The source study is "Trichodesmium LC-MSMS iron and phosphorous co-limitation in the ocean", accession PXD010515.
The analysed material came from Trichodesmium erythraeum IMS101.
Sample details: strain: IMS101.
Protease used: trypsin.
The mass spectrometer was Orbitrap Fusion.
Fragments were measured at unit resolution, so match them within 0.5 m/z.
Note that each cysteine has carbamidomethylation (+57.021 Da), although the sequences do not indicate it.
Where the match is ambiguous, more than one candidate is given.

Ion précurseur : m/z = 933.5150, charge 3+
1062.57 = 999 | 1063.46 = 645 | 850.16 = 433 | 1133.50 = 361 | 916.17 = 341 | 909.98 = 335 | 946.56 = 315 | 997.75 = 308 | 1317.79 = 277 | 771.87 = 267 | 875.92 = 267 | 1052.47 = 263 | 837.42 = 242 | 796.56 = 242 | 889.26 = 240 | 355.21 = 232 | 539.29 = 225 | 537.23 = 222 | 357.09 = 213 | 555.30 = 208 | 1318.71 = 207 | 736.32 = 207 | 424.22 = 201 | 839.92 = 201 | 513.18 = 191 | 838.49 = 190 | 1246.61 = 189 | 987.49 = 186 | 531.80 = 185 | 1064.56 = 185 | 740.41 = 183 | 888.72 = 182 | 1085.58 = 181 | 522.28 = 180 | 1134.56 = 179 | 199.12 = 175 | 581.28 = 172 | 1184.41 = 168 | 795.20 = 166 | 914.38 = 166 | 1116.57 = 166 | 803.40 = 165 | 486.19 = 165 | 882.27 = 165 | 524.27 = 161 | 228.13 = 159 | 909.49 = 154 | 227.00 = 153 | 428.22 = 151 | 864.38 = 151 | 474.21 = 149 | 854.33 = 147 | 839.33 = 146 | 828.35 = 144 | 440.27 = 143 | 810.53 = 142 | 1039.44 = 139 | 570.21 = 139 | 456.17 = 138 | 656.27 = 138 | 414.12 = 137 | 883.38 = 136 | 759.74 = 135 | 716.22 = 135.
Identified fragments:
199.12 → a2
355.21 → b3
424.22 → b4-H2O
531.80 → y9 2+
537.23 → b5-H2O
555.30 → b5
810.53 → b8-H2O
828.35 → b8
837.42 → y7
909.49 → b9-H2O
1062.57 → y9
1063.46 → y9 13C
1116.57 → y10-NH3
1133.50 → y10
1134.56 → y10 13C
1246.61 → y11
1317.79 → y12 or b26-H2O 2+
Top candidate: IIQSLATTVSPDGVVAIAPQSQTNFLK [90%]
Modifications: none; Theoretical neutral mass: 2797.5226 Da; Cleavages seen: 7 of 26; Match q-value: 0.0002; Taxon: Trichodesmium erythraeum